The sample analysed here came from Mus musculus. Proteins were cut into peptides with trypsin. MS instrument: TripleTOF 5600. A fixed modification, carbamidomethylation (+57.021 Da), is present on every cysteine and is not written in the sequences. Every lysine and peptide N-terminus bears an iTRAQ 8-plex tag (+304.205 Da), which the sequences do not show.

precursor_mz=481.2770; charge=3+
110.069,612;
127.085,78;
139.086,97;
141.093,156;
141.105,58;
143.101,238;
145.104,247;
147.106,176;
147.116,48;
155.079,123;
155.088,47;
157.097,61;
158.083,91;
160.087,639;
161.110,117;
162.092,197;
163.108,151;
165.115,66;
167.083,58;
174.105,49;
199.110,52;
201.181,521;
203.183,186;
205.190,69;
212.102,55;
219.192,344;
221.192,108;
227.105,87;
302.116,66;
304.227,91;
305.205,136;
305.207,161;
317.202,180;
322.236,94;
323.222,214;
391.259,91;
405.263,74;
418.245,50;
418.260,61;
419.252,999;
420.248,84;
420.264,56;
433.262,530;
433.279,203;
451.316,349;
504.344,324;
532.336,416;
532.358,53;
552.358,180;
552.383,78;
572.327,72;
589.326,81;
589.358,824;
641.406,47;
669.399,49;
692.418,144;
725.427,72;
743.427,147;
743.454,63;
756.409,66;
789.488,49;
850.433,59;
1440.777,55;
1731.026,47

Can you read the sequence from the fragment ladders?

Neutral precursor mass: 1440.809 Da, from m/z 481.2770 at charge 3+.

y-ion series, C-terminus onward, starting at 19.018 (water plus a proton):
y1 451.316: +432.298 = K(+304.21)
y2 552.358: +101.042 = T
y4 756.409: +204.051 = a gap (could be G + M(+15.99), in either order)
Last y ion to MH+: 685.41 = a gap, not read here

b series read N-terminus first; origin at a proton (1.007):
b1 419.252: +418.245 = N with the terminal +304.21
b2 532.336: +113.084 = L/I
b3 589.358: +57.022 = G
b5 743.427: +154.069 = a gap (could be G + P, in either order)
How far from the last b ion to MH+ minus water? 680.38 = a gap, not read here

Given the precursor mass, the b ion at 589.358 and the y ion at 756.409 break bonds that are 97.06 apart: P
Given the precursor mass, the b ion at 743.427 and the y ion at 756.409 break bonds that are 57.01 apart: G
Given the precursor mass, the b ion at 743.427 and the y ion at 552.358 break bonds that are 147.04 apart: M(+15.99)

Assigned peptide NLGPGM[Oxidation]TK, theoretical mass 1440.822 Da. Telling L from I takes more than these masses.

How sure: near certain, 99%
Fragment matches: 451.316 y1 +K, 552.358 y2 +T, 756.409 y4 +GM[Oxidation], 419.252 b1 +N, 532.336 b2 +L, 589.358 b3 +G, 743.427 b5 +PG, 692.418 y4-CH4SO, 572.327 b3-NH3, 725.427 b5-H2O, 391.259 a1, 504.344 a2, 212.102 int GPG, 302.116 int PGM[Oxidation]